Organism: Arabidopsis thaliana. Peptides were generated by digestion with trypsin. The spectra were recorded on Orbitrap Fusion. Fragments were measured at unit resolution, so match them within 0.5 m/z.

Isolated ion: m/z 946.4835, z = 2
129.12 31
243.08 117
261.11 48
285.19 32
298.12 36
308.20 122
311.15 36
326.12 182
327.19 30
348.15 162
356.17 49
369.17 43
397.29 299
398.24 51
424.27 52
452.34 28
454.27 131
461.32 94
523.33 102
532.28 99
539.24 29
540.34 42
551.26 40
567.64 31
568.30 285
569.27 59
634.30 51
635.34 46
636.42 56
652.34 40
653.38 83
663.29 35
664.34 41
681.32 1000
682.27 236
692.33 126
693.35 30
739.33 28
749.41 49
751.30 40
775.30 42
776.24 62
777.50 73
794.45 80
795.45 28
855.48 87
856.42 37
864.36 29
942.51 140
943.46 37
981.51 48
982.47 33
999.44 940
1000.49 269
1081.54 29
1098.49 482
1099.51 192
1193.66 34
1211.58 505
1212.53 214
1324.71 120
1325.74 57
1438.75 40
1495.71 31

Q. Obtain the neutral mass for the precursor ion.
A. 1890.952 Da, where the mass equals 2 times (m/z − 1.00728).

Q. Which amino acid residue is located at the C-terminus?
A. The residue is lysine (K).

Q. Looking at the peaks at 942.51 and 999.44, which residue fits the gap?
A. Gap: 56.93 | Match: glycine (G) | Residue mass: 57.02

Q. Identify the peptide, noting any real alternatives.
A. (pyro)-QTIAGNILVGSYC(cam)ALSNK
Chance of being right: 99%
Runners-up: none

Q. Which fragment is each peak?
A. 261.11: y2 | 348.15: y3 | 461.32: y4 | 532.28: y5 | 692.33: y6 | 855.48: y7 | 942.51: y8 | 999.44: y9 | 1098.49: y10 | 1211.58: y11 | 1324.71: y12 | 1438.75: y13 | 1495.71: y14 | 326.12: b3 | 397.29: b4 | 454.27: b5 | 568.30: b6 | 681.32: b7 | 794.45: b8 | 129.12: y1-H2O | 243.08: y2-H2O | 981.51: y9-H2O | 1081.54: y10-NH3 | 1193.66: y11-H2O | 739.33: y14-H2O²⁺ | 308.20: b3-H2O | 551.26: b6-NH3 | 663.29: b7-H2O | 664.34: b7-NH3 | 777.50: b8-NH3 | 298.12: a3 | 369.17: a4 | 540.34: a6 | 653.38: a7 | 398.24: b4+i | 569.27: b6+i | 682.27: b7+i | 693.35: y6+i | 795.45: b8+i | 856.42: y7+i | 943.46: y8+i | 1000.49: y9+i | 1099.51: y10+i | 1212.53: y11+i | 1325.74: y12+i

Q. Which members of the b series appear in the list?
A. b3, b4, b5, b6, b7 and b8.

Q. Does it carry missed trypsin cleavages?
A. Count: 0.

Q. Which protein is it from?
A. Eukaryotic translation initiation factor 6-2 (EIF6-2, Q9M060), residues 140 to 157.